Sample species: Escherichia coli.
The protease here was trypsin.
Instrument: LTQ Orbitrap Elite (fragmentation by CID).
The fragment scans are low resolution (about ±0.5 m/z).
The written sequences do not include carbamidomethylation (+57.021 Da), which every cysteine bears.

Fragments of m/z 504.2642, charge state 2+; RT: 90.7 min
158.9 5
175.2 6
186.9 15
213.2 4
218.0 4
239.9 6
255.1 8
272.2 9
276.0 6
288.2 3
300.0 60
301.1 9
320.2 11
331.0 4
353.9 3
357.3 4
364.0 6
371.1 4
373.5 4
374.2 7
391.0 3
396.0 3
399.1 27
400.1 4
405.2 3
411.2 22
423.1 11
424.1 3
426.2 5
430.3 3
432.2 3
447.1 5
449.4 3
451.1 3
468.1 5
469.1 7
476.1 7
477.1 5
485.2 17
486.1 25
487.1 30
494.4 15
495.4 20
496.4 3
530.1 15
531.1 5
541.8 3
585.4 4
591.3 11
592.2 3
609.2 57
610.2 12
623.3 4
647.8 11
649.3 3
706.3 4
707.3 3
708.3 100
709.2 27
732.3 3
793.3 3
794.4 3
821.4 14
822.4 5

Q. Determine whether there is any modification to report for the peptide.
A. Negative.

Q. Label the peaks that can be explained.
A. [(276.0, "y2"), (423.1, "y3"), (609.2, "y5"), (708.3, "y6"), (821.4, "y7"), (411.2, "y7^2+"), (186.9, "b2"), (300.0, "b3"), (399.1, "b4"), (732.3, "b7"), (405.2, "y3-H2O"), (476.1, "y4-H2O"), (158.9, "a2"), (272.2, "a3"), (371.1, "a4"), (486.1, "a5"), (495.4, "p-H2O^2+"), (400.1, "b4 13C"), (424.1, "y3 13C"), (610.2, "y5 13C"), (709.2, "y6 13C"), (822.4, "y7 13C")]

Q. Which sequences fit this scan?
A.
  DAIVDAFTR (99%)

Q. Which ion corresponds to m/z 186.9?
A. m/z 186.9 is due to b2, that is, the first 2 residues (DA), charge 1+.

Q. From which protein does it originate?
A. Ribosomal RNA large subunit methyltransferase K/L (rlmL, Q8XDB2), residues 114 to 122.

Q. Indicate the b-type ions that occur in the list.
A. b2, b3, b4 and b7.